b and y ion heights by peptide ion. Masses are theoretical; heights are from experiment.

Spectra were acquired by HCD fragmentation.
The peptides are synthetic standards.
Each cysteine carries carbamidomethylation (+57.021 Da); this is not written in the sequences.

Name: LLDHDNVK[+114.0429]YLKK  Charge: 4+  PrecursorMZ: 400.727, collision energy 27
<peaks>
130.102 | 4 "y3+++"
147.113 | 19 "y1"
227.175 | 5 "b2"
275.208 | 19 "y2"
388.292 | 11 "y3"
397.250 | 7 "y5++"
420.235 | 26 "y9+++"
446.784 | 5 "y6++"
458.577 | 53 "y10+++"
496.272 | 100 "y11+++"
503.806 | 4 "y7++"
551.355 | 37 "y4"
561.319 | 18 "y8++"
629.849 | 35 "y9++"
687.362 | 35 "y10++"
708.331 | 6 "b6"
793.493 | 13 "y5"
1121.631 | 3 "y8"
1212.601 | 4 "b9"
</peaks>

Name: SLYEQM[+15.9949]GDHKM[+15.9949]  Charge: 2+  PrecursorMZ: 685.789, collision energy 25
<peaks>
166.053 | 10 "y1"
201.123 | 24 "b2"
294.148 | 14 "y2"
364.187 | 14 "b3"
431.207 | 19 "y3"
493.229 | 10 "b4"
504.200 | 14 "y8++"
585.731 | 100 "y9++"
603.255 | 29 "y5"
621.288 | 5 "b5"
642.273 | 10 "y10++"
750.291 | 14 "y6"
878.349 | 19 "y7"
940.372 | 5 "b8"
1007.392 | 29 "y8"
1077.431 | 5 "b9"
1170.455 | 24 "y9"
1205.526 | 5 "b10"
</peaks>

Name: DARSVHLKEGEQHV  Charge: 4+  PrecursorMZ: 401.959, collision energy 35
<peaks>
118.086 | 51 "y1"
187.071 | 15 "b2"
215.606 | 3 "b4++"
255.145 | 69 "y2"
285.138 | 2 "y5++"
333.670 | 80 "b6++"
343.172 | 36 "b3"
346.189 | 8 "b9+++"
359.521 | 33 "y9+++"
365.196 | 25 "b10+++"
383.204 | 17 "y3"
390.212 | 19 "b7++"
392.544 | 2 "y10+++"
408.211 | 7 "b11+++"
413.706 | 26 "y7++"
421.554 | 3 "y11+++"
430.204 | 72 "b4"
450.897 | 4 "b12+++"
454.259 | 18 "b8++"
470.248 | 21 "y8++"
473.588 | 3 "y12+++"
496.583 | 8 "b13+++"
497.267 | 8 "y13+++"
512.246 | 11 "y4"
518.780 | 15 "b9++"
529.273 | 100 "b5"
538.778 | 27 "y9++"
547.291 | 10 "b10++"
569.268 | 34 "y5"
611.812 | 22 "b11++"
666.332 | 58 "b6"
675.842 | 25 "b12++"
698.310 | 27 "y6"
779.416 | 34 "b7"
826.405 | 15 "y7"
907.511 | 3 "b8"
939.489 | 4 "y8"
</peaks>

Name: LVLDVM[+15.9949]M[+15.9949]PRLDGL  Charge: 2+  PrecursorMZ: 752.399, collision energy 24
<peaks>
213.160 | 85 "b2"
326.244 | 15 "b3"
441.271 | 25 "b4"
532.267 | 15 "y9++"
540.339 | 10 "b5"
589.781 | 5 "y10++"
646.323 | 100 "y11++"
658.341 | 10 "b11++"
670.388 | 50 "y6"
686.852 | 40 "b12++"
687.375 | 25 "b6"
695.857 | 15 "y12++"
817.424 | 25 "y7"
834.410 | 10 "b7"
964.459 | 50 "y8"
1063.527 | 25 "y9"
1178.554 | 60 "y10"
1291.638 | 55 "y11"
</peaks>

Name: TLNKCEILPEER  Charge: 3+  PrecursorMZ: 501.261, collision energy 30
<peaks>
175.119 | 6 "y1"
215.139 | 7 "b2"
265.632 | 26 "y4++"
304.162 | 13 "y2"
322.174 | 3 "y5++"
373.679 | 2 "b6++"
430.221 | 2 "b7++"
433.204 | 5 "y3"
457.277 | 3 "b4"
486.763 | 1 "b8++"
530.257 | 100 "y4"
617.308 | 6 "b5"
643.341 | 23 "y5"
746.350 | 12 "b6"
756.425 | 4 "y6"
859.434 | 18 "b7"
972.518 | 1 "b8"
1045.498 | 1 "y8"
</peaks>

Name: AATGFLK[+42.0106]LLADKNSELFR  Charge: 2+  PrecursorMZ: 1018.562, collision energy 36
<peaks>
143.081 | 4 "b2"
175.119 | 21 "y1"
244.129 | 6 "b3"
301.151 | 7 "b4"
322.187 | 5 "y2"
435.271 | 22 "y3"
448.219 | 27 "b5"
561.303 | 13 "b6"
651.346 | 14 "y5"
731.409 | 7 "b7"
738.414 | 13 "y12++"
765.389 | 22 "y6"
893.484 | 91 "y7"
1008.511 | 48 "y8"
1079.548 | 100 "y9"
1192.632 | 99 "y10"
1305.716 | 95 "y11"
1475.822 | 67 "y12"
1588.906 | 29 "y13"
</peaks>

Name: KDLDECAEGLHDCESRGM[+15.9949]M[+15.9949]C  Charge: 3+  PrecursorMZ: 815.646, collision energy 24
<peaks>
179.048 | 25 "y1"
244.129 | 21 "b2"
326.084 | 12 "y2"
357.213 | 10 "b3"
472.240 | 24 "b4"
601.283 | 9 "b5"
634.782 | 36 "b11++"
657.720 | 49 "y10++"
692.296 | 41 "b12++"
742.773 | 32 "y12++"
761.313 | 10 "b6"
772.311 | 10 "b13++"
836.833 | 19 "b14++"
842.813 | 19 "y14++"
922.828 | 27 "y15++"
958.399 | 11 "b16++"
961.393 | 19 "b8"
987.349 | 52 "y16++"
1044.863 | 26 "y17++"
1060.427 | 10 "b18++"
1062.347 | 17 "y8"
1101.405 | 48 "y18++"
1131.499 | 22 "b10"
1133.945 | 8 "b19++"
1158.918 | 100 "y19++"
1177.374 | 29 "y9"
</peaks>